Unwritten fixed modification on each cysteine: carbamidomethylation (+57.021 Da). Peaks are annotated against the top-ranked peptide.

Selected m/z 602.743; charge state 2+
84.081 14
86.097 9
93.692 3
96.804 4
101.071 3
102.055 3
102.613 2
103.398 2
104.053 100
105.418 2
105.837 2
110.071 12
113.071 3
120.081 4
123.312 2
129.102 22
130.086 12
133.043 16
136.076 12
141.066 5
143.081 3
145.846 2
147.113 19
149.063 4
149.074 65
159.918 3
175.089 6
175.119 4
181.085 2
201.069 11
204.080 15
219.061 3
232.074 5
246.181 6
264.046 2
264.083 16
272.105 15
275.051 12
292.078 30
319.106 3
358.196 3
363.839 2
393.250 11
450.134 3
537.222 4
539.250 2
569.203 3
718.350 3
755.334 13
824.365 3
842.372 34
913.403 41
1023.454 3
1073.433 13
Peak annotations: Imm-K-NH3 84.081, Imm-M 104.053, Imm-F 120.081, y_1-H2O 129.102, y_1-NH3 130.086, Imm-C(cam) 133.043, y_1 147.113, int CA-CO 204.080, int CA 232.074, y_2 246.181, a_2 264.083, b_2 292.078, int CAS 319.106, y_3 393.250, y_9++ 537.222, y_6 755.334, y_7-H2O 824.365, y_7 842.372, y_8 913.403, y_9 1073.433
Likeliest peptide: MCASSCDFVK
Estimated confidence: secure
Other contenders: nothing close
Modified residues: only the fixed ones | Theoretical neutral mass: 1203.4723 Da | Intensity explained: 64% | Bonds covered: 7 of 9 | Stretches of unproven order: S5-D7

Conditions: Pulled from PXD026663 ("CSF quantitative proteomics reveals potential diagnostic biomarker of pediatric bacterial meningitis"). The sample originates from Homo sapiens. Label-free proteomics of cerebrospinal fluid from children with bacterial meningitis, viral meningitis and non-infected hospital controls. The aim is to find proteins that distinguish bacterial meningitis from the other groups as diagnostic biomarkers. Sample conditions: material: cerebrospinal fluid. Digested with trypsin. Instrument | Q Exactive. Fragments with a clear isotope pattern were recalculated as singly charged ions.